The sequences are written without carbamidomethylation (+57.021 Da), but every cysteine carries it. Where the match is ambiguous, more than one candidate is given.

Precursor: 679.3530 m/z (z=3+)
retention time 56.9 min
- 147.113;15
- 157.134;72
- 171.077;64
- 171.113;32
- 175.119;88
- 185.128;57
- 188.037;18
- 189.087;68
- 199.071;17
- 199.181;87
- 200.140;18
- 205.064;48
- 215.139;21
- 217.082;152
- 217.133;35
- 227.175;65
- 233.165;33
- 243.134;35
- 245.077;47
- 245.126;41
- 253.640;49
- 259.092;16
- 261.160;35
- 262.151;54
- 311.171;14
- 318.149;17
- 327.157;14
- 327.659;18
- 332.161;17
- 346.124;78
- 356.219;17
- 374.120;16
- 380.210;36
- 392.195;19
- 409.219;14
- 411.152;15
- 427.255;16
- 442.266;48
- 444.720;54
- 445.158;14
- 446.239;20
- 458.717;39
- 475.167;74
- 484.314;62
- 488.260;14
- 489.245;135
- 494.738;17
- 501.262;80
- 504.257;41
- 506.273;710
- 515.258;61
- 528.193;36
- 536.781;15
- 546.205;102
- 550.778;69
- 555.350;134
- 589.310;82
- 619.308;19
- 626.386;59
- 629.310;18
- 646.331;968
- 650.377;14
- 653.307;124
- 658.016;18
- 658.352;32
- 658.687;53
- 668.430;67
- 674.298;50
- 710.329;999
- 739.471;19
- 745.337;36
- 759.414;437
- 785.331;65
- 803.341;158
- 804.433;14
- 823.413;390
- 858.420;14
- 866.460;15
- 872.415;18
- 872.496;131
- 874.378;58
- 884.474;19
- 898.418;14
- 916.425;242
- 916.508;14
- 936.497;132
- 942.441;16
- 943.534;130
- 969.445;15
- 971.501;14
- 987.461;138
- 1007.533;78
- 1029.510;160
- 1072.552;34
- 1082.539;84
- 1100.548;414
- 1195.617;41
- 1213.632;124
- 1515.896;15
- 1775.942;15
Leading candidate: TDEEAKELLALLGM[Oxidation]PFSR
Match probability: 99%
PTMs: oxidation on M14
Monoisotopic mass: 2035.0296 Da
Precursor mass error: +3.7 ppm
Cleavages seen: 16 of 17
Taxon: Thermoclostridium stercorarium
Observed mass: 2035.037 Da
Residues whose order the peaks leave open: T1-D2
Peaks accounted for:
157.134 internal LA-CO
171.113 internal LG
175.119 y1
185.128 internal LA
189.087 a2
199.071 b2-H2O
199.181 internal LL-CO
200.140 internal AK
205.064 internal GM[Oxidation]
215.139 internal EL-CO
217.082 b2
227.175 internal LL
243.134 internal EL
245.077 internal DE
245.126 y2-NH3
253.640 y4++
259.092 internal EE
262.151 y2
318.149 y5-H2O++
327.157 y5++
332.161 internal PFS
346.124 b3
356.219 internal ELL
374.120 internal DEE
392.195 y3-NH3
409.219 y3
427.255 internal ELLA
442.266 internal AKEL
445.158 internal DEEA
458.717 b8++
475.167 b4
484.314 internal KELL
488.260 y4-H2O
489.245 y4-NH3
506.273 y4
515.258 b9++
528.193 b5-H2O
546.205 b5
550.778 b10++
589.310 y5-CH4SO
646.331 y6-CH4SO
653.307 y5
658.016 p-CH4SO+++
658.352 p-CH4SO+++ M+1
658.687 p-CH4SO+++ M+2
674.298 b6
710.329 y6
759.414 y7-CH4SO
785.331 b7-H2O
803.341 b7
823.413 y7
872.496 y8-CH4SO
898.418 b8-H2O
916.425 b8
936.497 y8
943.534 y9-CH4SO
1007.533 y9
1029.510 b9
1072.552 a10
1082.539 b10-H2O
1100.548 b10
1195.617 b11-H2O
1213.632 b11

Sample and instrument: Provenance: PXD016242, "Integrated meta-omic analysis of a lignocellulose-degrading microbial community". Digested with trypsin. MS instrument: Q Exactive | fragmentation: HCD.